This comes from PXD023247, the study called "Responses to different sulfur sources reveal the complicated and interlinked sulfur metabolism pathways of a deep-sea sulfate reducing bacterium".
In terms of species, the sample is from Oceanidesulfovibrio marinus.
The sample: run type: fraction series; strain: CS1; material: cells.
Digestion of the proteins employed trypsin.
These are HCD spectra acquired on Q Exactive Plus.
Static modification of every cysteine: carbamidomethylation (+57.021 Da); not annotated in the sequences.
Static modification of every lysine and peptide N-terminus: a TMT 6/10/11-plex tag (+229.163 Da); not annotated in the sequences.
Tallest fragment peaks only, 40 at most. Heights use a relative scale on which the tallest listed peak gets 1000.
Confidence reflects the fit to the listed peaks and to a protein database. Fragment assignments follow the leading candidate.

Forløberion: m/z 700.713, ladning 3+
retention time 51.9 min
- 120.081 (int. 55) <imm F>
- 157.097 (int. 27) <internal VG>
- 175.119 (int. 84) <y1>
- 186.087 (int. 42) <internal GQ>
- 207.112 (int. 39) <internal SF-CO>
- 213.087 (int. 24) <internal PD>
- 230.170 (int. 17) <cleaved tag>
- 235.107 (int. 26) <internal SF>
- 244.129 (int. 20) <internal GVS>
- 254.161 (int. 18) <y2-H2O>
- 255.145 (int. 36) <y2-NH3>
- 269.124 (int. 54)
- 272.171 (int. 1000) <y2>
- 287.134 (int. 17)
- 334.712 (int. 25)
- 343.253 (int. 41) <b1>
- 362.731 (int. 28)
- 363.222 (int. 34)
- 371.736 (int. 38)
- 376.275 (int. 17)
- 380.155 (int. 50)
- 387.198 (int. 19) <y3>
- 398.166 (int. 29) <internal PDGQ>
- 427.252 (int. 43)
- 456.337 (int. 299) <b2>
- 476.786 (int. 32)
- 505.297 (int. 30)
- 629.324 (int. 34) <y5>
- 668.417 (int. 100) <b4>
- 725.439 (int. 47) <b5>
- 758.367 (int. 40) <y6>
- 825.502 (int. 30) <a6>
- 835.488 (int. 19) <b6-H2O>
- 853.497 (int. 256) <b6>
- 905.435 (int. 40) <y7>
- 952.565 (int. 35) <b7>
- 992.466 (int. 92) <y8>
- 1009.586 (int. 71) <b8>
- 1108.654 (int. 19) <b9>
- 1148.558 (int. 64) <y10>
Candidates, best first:
1) LLPDGQVGVSFEELDPR | near certain
Mods: only the fixed ones
Formula: C91[13C]4H151N22[15N]O30
Calculated monoisotopic mass: 2099.1102 Da
Matched intensity: 88%
Backbone bonds with an ion: 14 of 16
Protein match: PilZ domain-containing protein (DQK91_13280, A0A6P1ZEU0)
Residues: 83-99
Neutral mass: 2099.117 Da